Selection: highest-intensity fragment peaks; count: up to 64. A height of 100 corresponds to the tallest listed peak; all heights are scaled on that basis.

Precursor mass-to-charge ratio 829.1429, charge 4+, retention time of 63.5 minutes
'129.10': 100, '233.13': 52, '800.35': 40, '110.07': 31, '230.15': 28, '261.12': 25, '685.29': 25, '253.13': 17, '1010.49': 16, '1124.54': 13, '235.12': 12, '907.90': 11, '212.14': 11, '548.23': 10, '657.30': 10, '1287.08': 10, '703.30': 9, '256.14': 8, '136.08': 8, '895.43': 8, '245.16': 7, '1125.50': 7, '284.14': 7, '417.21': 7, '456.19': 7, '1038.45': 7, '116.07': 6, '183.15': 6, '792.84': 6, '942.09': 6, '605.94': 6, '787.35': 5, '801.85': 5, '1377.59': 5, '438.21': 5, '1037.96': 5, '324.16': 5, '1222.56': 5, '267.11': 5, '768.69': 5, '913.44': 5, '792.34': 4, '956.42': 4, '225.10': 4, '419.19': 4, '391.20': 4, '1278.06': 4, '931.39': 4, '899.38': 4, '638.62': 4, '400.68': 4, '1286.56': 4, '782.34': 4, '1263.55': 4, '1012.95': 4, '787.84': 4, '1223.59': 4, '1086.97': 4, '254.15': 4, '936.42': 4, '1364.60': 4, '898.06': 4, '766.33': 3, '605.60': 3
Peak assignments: 116.07 (y1), 253.13 (y2), 703.30 (y6), 800.35 (y7), 400.68 (y7^2+), 913.44 (y8), 1010.49 (y9), 1124.54 (y10), 942.09 (y25^3+), 230.15 (b2), 768.69 (b20^3+), 235.12 (y2-H2O), 685.29 (y6-H2O), 782.34 (y7-H2O), 895.43 (y8-H2O), 212.14 (b2-H2O), 324.16 (int(SHV)), 419.19 (int(PTGY)), 438.21 (int(SHVN)), 456.19 (int(PWGD)), 548.23 (int(PTGYE)), 110.07 (immonium H), 136.08 (immonium Y)
Best hit: TKPYPWGDGNHTLFHN(+0.98)SHVNPLPTGYEHP
ID confidence: tentative, 45%
Not ruled out: TKPYPWGDGN(+0.98)HTLFHNSHVNPLPTGYEHP (tentative, 40%); something unlisted (speculative, 15%)
Neutral mass: 3312.542 Da

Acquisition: Sample species: Homo sapiens. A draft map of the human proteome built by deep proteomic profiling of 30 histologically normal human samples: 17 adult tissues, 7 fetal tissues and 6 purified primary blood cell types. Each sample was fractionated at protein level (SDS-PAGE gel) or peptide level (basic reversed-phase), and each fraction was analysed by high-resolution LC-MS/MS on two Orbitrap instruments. These are HCD spectra.